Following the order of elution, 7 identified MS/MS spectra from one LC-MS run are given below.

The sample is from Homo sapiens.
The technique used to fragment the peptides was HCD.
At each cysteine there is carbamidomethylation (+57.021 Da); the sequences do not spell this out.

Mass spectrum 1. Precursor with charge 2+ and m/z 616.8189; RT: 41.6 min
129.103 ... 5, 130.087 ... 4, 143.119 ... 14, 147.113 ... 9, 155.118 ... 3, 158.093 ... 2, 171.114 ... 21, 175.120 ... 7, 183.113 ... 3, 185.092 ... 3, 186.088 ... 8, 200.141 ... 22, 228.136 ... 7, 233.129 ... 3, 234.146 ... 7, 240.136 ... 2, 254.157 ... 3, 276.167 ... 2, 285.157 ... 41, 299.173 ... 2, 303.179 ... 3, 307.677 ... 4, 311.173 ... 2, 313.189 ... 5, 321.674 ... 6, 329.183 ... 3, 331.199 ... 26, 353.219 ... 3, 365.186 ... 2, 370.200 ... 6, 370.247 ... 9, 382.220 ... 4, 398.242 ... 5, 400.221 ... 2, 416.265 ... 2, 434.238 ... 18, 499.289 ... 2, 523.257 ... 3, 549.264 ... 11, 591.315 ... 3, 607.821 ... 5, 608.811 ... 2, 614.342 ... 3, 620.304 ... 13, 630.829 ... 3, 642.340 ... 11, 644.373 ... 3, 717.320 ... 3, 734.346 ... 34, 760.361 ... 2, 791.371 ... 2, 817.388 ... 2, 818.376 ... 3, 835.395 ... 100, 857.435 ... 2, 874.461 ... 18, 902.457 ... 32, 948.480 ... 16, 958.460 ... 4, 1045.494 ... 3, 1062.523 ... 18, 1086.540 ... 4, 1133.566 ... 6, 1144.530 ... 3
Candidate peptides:
- VANITNADSATR (confidence 99%)
Molecular formula: C49H85N17O20 | Organism: Homo sapiens | Precursor neutral mass: 1231.623 Da
Annotation: 143.119 = a2 | 158.093 = y1-NH3 | 171.114 = b2 | 175.120 = y1 | 186.088 = AN internal | 200.141 = NI-CO internal | 228.136 = NI internal | 276.167 = y2 | 285.157 = b3 | 299.173 = ANI internal | 311.173 = NIT-H2O internal | 329.183 = NIT internal | 370.247 = a4 | 398.242 = b4 | 400.221 = ANIT internal | 434.238 = y4 | 499.289 = b5 | 523.257 = y10-NH3++ | 549.264 = y5 | 620.304 = y6 | 717.320 = y7-NH3 | 734.346 = y7 | 817.388 = y8-H2O | 818.376 = y8-NH3 | 835.395 = y8 | 948.480 = y9 | 1045.494 = y10-NH3 | 1062.523 = y10 | 1133.566 = y11

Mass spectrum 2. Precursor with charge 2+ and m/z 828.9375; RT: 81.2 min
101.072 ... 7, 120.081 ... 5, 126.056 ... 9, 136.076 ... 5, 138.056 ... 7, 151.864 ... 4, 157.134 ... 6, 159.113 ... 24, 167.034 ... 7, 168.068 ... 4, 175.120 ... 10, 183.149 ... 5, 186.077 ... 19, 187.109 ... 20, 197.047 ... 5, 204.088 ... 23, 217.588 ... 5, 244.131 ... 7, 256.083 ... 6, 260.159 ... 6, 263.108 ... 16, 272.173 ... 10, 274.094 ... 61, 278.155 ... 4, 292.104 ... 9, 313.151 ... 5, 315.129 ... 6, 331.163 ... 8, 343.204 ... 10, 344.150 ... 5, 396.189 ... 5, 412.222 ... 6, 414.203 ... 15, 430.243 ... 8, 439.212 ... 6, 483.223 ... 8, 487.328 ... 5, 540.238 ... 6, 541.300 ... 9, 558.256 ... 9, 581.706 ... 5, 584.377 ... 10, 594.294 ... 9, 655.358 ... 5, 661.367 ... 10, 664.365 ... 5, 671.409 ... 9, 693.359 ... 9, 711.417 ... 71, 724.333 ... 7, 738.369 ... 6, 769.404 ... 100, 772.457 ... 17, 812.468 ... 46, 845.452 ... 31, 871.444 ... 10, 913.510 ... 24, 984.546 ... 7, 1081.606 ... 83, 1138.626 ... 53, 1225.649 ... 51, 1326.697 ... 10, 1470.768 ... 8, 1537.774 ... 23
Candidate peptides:
- SVGSTSGPATTPLASAPR (confidence 99%)
Molecular formula: C69H117N21O26 | Organism: Homo sapiens | Precursor neutral mass: 1655.860 Da
Annotation: 159.113 = a2 | 175.120 = y1 | 187.109 = b2 | 244.131 = b3 | 272.173 = y2 | 313.151 = b4-H2O | 331.163 = b4 | 414.203 = b5-H2O | 430.243 = y4 | 541.300 = y11++ | 558.256 = b7-H2O | 711.417 = y7 | 812.468 = y8 | 913.510 = y9 | 984.546 = y10 | 1081.606 = y11 | 1138.626 = y12 | 1225.649 = y13 | 1326.697 = y14 | 1470.768 = y16

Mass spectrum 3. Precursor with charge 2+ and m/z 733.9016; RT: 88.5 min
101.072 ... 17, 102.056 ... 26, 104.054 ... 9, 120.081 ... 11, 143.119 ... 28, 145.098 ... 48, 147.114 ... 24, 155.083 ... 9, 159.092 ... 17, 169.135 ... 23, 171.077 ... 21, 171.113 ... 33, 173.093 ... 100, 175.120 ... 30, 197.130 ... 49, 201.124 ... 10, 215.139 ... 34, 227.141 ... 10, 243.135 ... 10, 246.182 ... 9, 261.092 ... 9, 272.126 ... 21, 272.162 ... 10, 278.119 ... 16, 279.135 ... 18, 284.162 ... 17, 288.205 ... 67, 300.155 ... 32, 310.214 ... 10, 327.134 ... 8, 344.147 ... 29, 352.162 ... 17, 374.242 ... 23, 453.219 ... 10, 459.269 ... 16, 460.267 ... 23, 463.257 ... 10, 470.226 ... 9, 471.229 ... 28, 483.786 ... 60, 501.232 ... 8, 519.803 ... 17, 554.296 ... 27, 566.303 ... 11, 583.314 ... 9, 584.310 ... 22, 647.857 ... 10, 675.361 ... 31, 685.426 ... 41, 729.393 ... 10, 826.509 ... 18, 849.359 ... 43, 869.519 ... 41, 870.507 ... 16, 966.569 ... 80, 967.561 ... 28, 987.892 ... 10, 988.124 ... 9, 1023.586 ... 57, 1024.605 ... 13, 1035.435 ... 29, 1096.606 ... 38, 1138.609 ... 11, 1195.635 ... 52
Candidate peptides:
- TAVGDGPPSPTIQVK (confidence 99%)
Molecular formula: C64H107N17O22 | Organism: Homo sapiens | Precursor neutral mass: 1465.789 Da
Annotation: 101.072 = imm Q | 145.098 = a2 | 147.114 = y1 | 155.083 = b2-H2O | 173.093 = b2 | 246.182 = y2 | 272.126 = VGD internal | 272.162 = b3 | 327.134 = GDGP internal | 374.242 = y3 | 483.786 = y9++ | 501.232 = b6 | 647.857 = y13++ | 685.426 = y6 | 869.519 = y8 | 966.569 = y9 | 1023.586 = y10 | 1138.609 = y11 | 1195.635 = y12

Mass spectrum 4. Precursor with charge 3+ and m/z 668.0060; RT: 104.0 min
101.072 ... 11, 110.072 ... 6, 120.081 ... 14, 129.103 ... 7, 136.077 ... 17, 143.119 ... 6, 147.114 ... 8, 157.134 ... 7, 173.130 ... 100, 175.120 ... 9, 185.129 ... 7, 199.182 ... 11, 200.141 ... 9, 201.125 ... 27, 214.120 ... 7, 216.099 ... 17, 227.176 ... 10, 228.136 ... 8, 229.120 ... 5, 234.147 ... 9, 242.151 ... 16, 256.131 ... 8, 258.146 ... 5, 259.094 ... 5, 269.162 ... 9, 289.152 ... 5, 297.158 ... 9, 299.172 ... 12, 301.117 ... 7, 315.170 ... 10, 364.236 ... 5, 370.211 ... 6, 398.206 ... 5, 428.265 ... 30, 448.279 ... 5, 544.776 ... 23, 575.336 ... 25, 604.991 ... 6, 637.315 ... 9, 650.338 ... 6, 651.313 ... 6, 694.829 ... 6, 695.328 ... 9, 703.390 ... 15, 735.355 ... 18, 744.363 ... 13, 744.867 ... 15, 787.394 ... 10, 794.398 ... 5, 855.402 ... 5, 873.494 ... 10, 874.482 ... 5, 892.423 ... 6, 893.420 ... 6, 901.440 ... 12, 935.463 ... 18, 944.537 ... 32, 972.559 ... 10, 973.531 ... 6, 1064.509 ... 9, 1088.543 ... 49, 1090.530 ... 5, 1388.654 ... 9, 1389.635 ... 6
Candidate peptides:
- SLGGTVVDGQPGFHSDTLSK (confidence 99%)
Molecular formula: C86H136N24O31 | Organism: Homo sapiens | Precursor neutral mass: 2000.996 Da
Annotation: 101.072 = imm Q | 110.072 = imm H | 120.081 = imm F | 129.103 = y1-H2O | 147.114 = y1 | 173.130 = a2 | 201.125 = b2 | 216.099 = GGT internal | 228.136 = LGG internal | 234.147 = y2 | 258.146 = b3 | 297.158 = b4-H2O | 301.117 = DGQ internal | 315.170 = b4 | 398.206 = b5-H2O | 448.279 = y4 | 544.776 = y10++ | 637.315 = y12++ | 650.338 = y6 | 694.829 = y13++ | 695.328 = y13++ M+1 | 735.355 = y14-H2O++ | 744.363 = y14++ | 744.867 = y14++ M+1 | 787.394 = y7 | 901.440 = y18++ | 1088.543 = y10 | 1388.654 = y13

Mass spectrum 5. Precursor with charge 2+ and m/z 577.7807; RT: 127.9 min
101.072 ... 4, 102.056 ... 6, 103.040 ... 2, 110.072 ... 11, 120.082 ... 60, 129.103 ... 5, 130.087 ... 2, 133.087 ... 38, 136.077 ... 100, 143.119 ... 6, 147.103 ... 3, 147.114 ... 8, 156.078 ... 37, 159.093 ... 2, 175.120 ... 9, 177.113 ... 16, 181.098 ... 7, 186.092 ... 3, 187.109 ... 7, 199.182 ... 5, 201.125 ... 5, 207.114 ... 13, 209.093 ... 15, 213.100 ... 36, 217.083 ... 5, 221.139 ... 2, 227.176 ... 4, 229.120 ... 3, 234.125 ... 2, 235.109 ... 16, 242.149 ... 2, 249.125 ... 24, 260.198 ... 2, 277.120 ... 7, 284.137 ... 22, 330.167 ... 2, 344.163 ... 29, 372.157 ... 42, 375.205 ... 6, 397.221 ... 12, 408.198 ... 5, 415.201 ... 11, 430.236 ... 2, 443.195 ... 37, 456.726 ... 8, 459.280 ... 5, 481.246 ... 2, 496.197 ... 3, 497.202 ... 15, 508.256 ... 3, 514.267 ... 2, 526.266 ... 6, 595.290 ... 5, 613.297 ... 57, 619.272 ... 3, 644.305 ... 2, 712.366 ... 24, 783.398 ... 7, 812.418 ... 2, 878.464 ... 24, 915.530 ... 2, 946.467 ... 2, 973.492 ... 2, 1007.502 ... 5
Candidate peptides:
- [Gln->pyro-Glu]-QPYAVSELAGH (confidence 99%)
Molecular formula: C52H75N13O17 | Organism: Homo sapiens | Precursor neutral mass: 1153.547 Da
Annotation: 101.072 = imm Q | 102.056 = imm E | 110.072 = imm H | 136.077 = imm Y | 156.078 = y1 | 181.098 = a2 | 187.109 = VS internal | 207.114 = YA-CO internal | 209.093 = b2 | 213.100 = y2 | 217.083 = SE internal | 235.109 = YA internal | 242.149 = LAG internal | 284.137 = y3 | 330.167 = SEL internal | 344.163 = a3 | 372.157 = b3 | 397.221 = y4 | 415.201 = a4 | 443.195 = b4 | 508.256 = y5-H2O | 526.266 = y5 | 595.290 = y6-H2O | 613.297 = y6 | 712.366 = y7 | 783.398 = y8 | 946.467 = y9

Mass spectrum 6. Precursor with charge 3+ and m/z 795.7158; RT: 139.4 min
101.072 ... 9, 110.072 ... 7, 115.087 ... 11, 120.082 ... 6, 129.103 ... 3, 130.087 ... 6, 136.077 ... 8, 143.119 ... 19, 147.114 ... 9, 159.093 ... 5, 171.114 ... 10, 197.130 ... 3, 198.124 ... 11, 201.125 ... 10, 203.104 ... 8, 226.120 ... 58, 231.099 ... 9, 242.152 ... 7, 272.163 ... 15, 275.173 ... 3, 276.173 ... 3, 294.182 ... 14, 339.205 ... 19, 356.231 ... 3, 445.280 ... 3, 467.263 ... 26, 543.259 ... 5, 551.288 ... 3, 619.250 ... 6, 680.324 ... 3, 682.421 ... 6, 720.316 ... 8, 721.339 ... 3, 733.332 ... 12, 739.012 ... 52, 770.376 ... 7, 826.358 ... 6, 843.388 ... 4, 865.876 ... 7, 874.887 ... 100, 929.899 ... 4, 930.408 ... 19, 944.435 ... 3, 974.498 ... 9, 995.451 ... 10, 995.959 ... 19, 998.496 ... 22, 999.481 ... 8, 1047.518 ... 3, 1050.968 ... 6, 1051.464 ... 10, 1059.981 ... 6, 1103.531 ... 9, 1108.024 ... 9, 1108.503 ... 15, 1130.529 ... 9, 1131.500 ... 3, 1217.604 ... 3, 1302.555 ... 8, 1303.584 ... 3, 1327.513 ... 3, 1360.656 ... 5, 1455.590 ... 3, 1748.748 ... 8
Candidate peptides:
- VAPQLQPPDHGDWTYEEQFK (confidence 99%)
Molecular formula: C109H153N27O34 | Organism: Homo sapiens | Precursor neutral mass: 2384.126 Da
Annotation: 101.072 = imm Q | 110.072 = imm H | 120.082 = imm F | 129.103 = y1-H2O | 130.087 = y1-NH3 | 136.077 = imm Y | 143.119 = a2 | 147.114 = y1 | 159.093 = imm W | 171.114 = b2 | 198.124 = PQ-CO internal | 226.120 = PQ internal | 242.152 = QL internal | 276.173 = y2-H2O | 294.182 = y2 | 339.205 = PQL internal | 467.263 = PQLQ internal | 551.288 = y4 | 619.250 = PPDHGD internal | 680.324 = y5 | 720.316 = y11++ | 721.339 = b13++ | 739.012 = y18+++ | 826.358 = y13++ | 843.388 = y6 | 865.876 = y14-H2O++ | 874.887 = y14++ | 929.899 = y15-H2O++ | 930.408 = y15-NH3++ | 944.435 = y7 | 995.451 = y16++ | 995.959 = y16++ M+1 | 1050.968 = y17-NH3++ | 1051.464 = y17-NH3++ M+1 | 1108.024 = y18++ | 1130.529 = y8 | 1302.555 = y10 | 1748.748 = y14

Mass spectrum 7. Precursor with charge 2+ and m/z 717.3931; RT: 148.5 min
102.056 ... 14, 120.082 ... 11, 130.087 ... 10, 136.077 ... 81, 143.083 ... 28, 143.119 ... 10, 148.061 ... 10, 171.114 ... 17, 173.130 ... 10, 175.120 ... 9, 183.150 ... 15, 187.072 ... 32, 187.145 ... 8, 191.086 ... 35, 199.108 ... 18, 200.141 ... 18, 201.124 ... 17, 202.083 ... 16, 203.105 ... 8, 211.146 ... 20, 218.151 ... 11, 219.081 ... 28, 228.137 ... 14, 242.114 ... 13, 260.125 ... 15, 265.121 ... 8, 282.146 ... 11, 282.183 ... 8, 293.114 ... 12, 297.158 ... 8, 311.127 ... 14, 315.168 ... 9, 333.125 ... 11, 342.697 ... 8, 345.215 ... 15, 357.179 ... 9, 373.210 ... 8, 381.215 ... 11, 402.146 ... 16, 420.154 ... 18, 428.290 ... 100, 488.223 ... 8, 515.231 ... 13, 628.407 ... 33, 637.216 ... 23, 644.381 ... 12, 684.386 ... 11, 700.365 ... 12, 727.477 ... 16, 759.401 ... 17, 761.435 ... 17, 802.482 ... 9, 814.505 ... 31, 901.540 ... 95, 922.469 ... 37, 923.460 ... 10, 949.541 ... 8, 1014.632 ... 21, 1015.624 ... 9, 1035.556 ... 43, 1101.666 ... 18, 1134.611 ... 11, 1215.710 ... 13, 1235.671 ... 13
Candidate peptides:
- SMNSLSSVSLPLAK (confidence 99%)
Molecular formula: C61H108N16O21S | Organism: Homo sapiens | Precursor neutral mass: 1432.772 Da
Annotation: 130.087 = y1-NH3 | 183.150 = LP-CO internal | 191.086 = a2 | 200.141 = y2-H2O | 201.124 = y2-NH3 | 202.083 = NS internal | 211.146 = LP internal | 218.151 = y2 | 219.081 = b2 | 282.183 = PLA internal | 297.158 = NSL-H2O internal | 315.168 = NSL internal | 333.125 = b3 | 402.146 = b4-H2O | 420.154 = b4 | 428.290 = y4 | 515.231 = b5-H2O | 628.407 = y6 | 727.477 = y7 | 814.505 = y8 | 901.540 = y9 | 1014.632 = y10 | 1101.666 = y11 | 1215.710 = y12